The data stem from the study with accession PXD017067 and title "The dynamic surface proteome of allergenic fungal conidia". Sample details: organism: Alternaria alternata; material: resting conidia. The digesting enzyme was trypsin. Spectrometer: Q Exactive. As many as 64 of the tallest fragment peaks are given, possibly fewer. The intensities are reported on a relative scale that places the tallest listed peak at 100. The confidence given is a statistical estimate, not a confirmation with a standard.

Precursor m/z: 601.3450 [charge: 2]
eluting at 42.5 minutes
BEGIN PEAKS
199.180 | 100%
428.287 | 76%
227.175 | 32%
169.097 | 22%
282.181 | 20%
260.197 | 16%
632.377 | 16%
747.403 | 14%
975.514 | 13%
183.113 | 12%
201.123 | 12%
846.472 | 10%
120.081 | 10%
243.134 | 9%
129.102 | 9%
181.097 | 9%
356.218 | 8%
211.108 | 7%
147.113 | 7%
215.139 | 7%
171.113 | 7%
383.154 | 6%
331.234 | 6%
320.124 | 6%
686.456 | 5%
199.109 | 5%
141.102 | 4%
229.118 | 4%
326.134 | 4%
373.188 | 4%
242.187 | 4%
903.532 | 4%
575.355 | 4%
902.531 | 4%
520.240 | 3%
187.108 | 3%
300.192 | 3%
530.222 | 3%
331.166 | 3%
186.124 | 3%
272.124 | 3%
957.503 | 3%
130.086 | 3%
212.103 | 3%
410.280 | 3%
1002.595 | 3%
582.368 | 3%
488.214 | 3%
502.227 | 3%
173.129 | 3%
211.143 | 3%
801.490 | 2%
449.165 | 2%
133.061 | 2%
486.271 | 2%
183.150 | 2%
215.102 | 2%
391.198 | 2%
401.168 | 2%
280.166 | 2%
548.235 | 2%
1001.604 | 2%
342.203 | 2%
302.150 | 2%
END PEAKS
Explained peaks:
120.081,immonium F
129.102,y1-H2O
130.086,y1-NH3
141.102,internal-PA-CO
147.113,y1
169.097,internal-PA
187.108,internal-VD-CO
199.180,a2
201.123,internal-EV-CO
211.108,internal-EV-H2O
215.102,internal-VD
215.139,internal-IE-CO
227.175,b2
229.118,internal-EV
242.187,y2-H2O
243.134,internal-IE
260.197,y2
272.124,internal-VDG
282.181,internal-PAL
302.150,internal-GFP
320.124,internal-DGF
331.234,y3
342.203,internal-IEV
356.218,b3
373.188,internal-GFPA
401.168,internal-EVDG
410.280,y4-H2O
428.287,y4
575.355,y5
632.377,y6
747.403,y7
846.472,y8
957.503,y9-H2O
975.514,y9
Shortlist:
1) LIEVDGFPALK	99%
Modified residues: none; Calculated monoisotopic mass: 1200.6754 Da; Mass error: +0.0 ppm; Matched intensity: 80%